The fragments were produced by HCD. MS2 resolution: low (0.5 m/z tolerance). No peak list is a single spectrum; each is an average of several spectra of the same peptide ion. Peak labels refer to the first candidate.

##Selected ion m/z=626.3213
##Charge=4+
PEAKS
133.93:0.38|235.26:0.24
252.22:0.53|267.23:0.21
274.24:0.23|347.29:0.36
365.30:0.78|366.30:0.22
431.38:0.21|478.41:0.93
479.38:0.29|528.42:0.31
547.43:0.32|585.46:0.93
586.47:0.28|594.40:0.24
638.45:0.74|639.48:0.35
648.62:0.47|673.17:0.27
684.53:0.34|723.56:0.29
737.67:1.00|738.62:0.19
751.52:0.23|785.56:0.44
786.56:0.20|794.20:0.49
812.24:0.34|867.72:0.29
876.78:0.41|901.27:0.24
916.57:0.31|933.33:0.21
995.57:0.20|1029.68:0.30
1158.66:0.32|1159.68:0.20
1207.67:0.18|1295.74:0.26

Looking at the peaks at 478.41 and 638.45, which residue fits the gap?
Peak-to-peak difference 160.04; matches cysteine (C) with carbamidomethylation, residue mass 160.03.

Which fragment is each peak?
431.38 is y3 | 528.42 is y4 | 585.46 is y5 | 684.53 is y6 | 785.56 is y7 | 916.57 is y8 | 1029.68 is y9 | 1158.66 is y10 | 1295.74 is y11 | 648.62 is y11^2+ | 812.24 is y14^2+ | 876.78 is y15^2+ | 933.33 is y16^2+ | 252.22 is b2 | 365.30 is b3 | 478.41 is b4 | 638.45 is b5 | 751.52 is b6 | 995.57 is b8 | 1207.67 is b10 | 673.17 is b11^2+ | 737.67 is b12^2+ | 794.20 is b13^2+ | 867.72 is y15-18^2+ | 235.26 is b2-17 | 347.29 is b3-18 | 901.27 is b15-18^2+ | 723.56 is a6 | 366.30 is b3 13C | 479.38 is b4 13C | 586.47 is y5 13C | 639.48 is b5 13C | 786.56 is y7 13C | 1159.68 is y10 13C

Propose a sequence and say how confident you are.
HNIIC[+57.0215]IEDLVHEIMTVGPHFK
Est. probability: 99%

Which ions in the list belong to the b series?
b2, b3, b4, b5, b6, b8, b10, b11, b12 and b13.

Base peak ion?
Assignment for m/z 737.67: b12^2+, i.e. the first 12 residues (HNIICIEDLVHE), charge 2+.